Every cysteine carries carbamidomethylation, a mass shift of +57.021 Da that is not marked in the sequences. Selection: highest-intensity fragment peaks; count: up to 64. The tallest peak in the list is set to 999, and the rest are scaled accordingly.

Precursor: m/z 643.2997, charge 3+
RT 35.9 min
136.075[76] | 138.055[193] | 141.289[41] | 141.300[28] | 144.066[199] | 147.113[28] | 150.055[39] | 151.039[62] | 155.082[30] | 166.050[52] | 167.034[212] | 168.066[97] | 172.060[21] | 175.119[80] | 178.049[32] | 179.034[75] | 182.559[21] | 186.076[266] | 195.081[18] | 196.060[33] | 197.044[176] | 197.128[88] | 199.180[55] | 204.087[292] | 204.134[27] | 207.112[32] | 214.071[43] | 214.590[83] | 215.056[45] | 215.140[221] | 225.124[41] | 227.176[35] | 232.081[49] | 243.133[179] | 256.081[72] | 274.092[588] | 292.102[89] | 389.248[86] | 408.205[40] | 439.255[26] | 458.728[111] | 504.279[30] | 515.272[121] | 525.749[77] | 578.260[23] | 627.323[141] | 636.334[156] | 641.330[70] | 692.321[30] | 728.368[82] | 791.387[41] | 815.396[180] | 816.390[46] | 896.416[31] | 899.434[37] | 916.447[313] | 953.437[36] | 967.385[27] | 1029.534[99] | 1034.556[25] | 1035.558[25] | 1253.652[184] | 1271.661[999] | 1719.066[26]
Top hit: ELITSSHDTIR with O-linked sugar of composition HexNAc1Hex1NeuAc1 (+656.228 Da) (unlocalised) (prob. 90%)
Peak labels: 1271.66 (Y0), 274.09 (NeuAc-H2O oxonium), 916.45 (y8), 204.09 (HexNAc oxonium), 186.08 (HexNAc-H2O oxonium), 215.14 (a2), 144.07 (HexNAc fragment oxonium), 138.06 (HexNAc fragment oxonium), 815.40 (y7), 243.13 (b2), 636.33 (Y0 2+), 515.27 (y9 2+), 458.73 (y8 2+), 1029.53 (y9), 168.07 (HexNAc-2H2O oxonium), 292.10 (NeuAc oxonium), 389.25 (y3), 728.37 (y6), 175.12 (y1), 641.33 (y5), 199.18 (internal LI-CO), 225.12 (b2-H2O), 408.21 (y7 2+), 899.43 (y8-NH3), 227.18 (internal LI), 504.28 (y4), 439.26 (b4-H2O)

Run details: Species in the dataset: Bos taurus and Mus musculus. Experimental condition: material: retina serial section; section number: 1. The sample was digested using trypsin. Which instrument and fragmentation? Q Exactive HF and HCD.